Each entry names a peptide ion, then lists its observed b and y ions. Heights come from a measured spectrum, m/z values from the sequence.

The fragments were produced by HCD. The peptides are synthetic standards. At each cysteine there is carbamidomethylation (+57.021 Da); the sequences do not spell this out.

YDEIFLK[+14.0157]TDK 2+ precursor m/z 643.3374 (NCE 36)
m/z 147.11 (I=110) y1
m/z 262.14 (I=60) y2
m/z 279.10 (I=999) b2
m/z 363.19 (I=110) y3
m/z 383.23 (I=50) y6 2+
m/z 408.14 (I=659) b3
m/z 439.77 (I=50) y7 2+
m/z 505.30 (I=370) y4
m/z 521.22 (I=50) b4
m/z 561.81 (I=60) y9 2+
m/z 618.38 (I=370) y5
m/z 765.45 (I=929) y6
m/z 878.53 (I=310) y7
m/z 1007.58 (I=240) y8
m/z 1122.60 (I=230) y9
m/z 1139.56 (I=40) b9

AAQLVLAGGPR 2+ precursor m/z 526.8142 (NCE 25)
m/z 143.08 (I=110) b2
m/z 271.14 (I=539) b3
m/z 272.17 (I=40) y2
m/z 329.19 (I=120) y3
m/z 384.22 (I=400) b4
m/z 386.21 (I=470) y4
m/z 455.78 (I=190) y9 2+
m/z 457.25 (I=519) y5
m/z 483.29 (I=310) b5
m/z 491.30 (I=20) y10 2+
m/z 570.34 (I=999) y6
m/z 596.38 (I=120) b6
m/z 667.41 (I=90) b7
m/z 669.40 (I=739) y7
m/z 724.44 (I=30) b8
m/z 782.49 (I=490) y8
m/z 910.55 (I=60) y9

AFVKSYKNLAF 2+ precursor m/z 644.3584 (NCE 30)
m/z 166.09 (I=310) y1
m/z 219.11 (I=999) b2
m/z 237.12 (I=260) y2
m/z 318.18 (I=220) b3
m/z 350.21 (I=30) y3
m/z 446.28 (I=50) b4
m/z 469.76 (I=170) b8 2+
m/z 485.77 (I=180) y8 2+
m/z 526.30 (I=320) b9 2+
m/z 533.31 (I=120) b5
m/z 535.31 (I=180) y9 2+
m/z 561.82 (I=320) b10 2+
m/z 592.35 (I=90) y5
m/z 608.84 (I=100) y10 2+
m/z 696.37 (I=140) b6
m/z 755.41 (I=90) y6
m/z 824.47 (I=150) b7
m/z 842.44 (I=320) y7
m/z 938.51 (I=80) b8
m/z 970.54 (I=360) y8
m/z 1051.59 (I=130) b9
m/z 1069.60 (I=100) y9
m/z 1122.63 (I=50) b10

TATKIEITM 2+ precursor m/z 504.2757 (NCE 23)
m/z 150.06 (I=939) y1
m/z 173.09 (I=454) b2
m/z 251.11 (I=999) y2
m/z 274.14 (I=30) b3
m/z 364.19 (I=61) y3
m/z 379.23 (I=61) b7 2+
m/z 429.75 (I=348) b8 2+
m/z 493.23 (I=30) y4
m/z 515.32 (I=76) b5
m/z 606.32 (I=15) y5
m/z 644.36 (I=212) b6
m/z 734.41 (I=61) y6
m/z 757.45 (I=848) b7
m/z 835.46 (I=726) y7
m/z 858.49 (I=620) b8
m/z 906.50 (I=45) y8

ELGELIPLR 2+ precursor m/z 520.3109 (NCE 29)
m/z 175.12 (I=60) y1
m/z 243.13 (I=140) b2
m/z 288.20 (I=10) y2
m/z 300.16 (I=190) b3
m/z 385.26 (I=999) y3
m/z 429.20 (I=50) b4
m/z 498.34 (I=410) y4
m/z 542.28 (I=30) b5
m/z 611.42 (I=500) y5
m/z 740.47 (I=80) y6
m/z 797.49 (I=689) y7
m/z 910.57 (I=10) y8

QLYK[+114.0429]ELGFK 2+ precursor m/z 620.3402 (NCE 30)
m/z 147.11 (I=779) y1
m/z 242.15 (I=330) b2
m/z 294.18 (I=280) y2
m/z 351.20 (I=659) y3
m/z 405.21 (I=90) b3
m/z 418.24 (I=120) y6 2+
m/z 464.29 (I=430) y4
m/z 499.77 (I=669) y7 2+
m/z 593.33 (I=699) y5
m/z 835.47 (I=519) y6
m/z 998.53 (I=999) y7
m/z 1111.61 (I=160) y8

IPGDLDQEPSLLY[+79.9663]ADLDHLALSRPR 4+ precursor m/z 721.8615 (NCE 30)
m/z 272.17 (I=60) y2
m/z 383.19 (I=70) b4
m/z 475.29 (I=380) y8 2+
m/z 532.80 (I=140) y9 2+
m/z 536.26 (I=110) y13 3+
m/z 573.96 (I=390) y14 3+
m/z 589.34 (I=210) y10 2+
m/z 611.30 (I=70) b6
m/z 611.65 (I=250) y15 3+
m/z 646.86 (I=200) y11 2+
m/z 673.01 (I=579) y17 3+
m/z 682.38 (I=609) y12 2+
m/z 699.43 (I=60) y6
m/z 739.36 (I=180) b7
m/z 803.89 (I=999) y13 2+
m/z 860.43 (I=689) y14 2+
m/z 868.40 (I=490) b8
m/z 916.97 (I=250) y15 2+
m/z 949.57 (I=90) y8
m/z 960.49 (I=260) y16 2+
m/z 1009.02 (I=380) y17 2+
m/z 1052.49 (I=230) b10
m/z 1165.57 (I=150) b11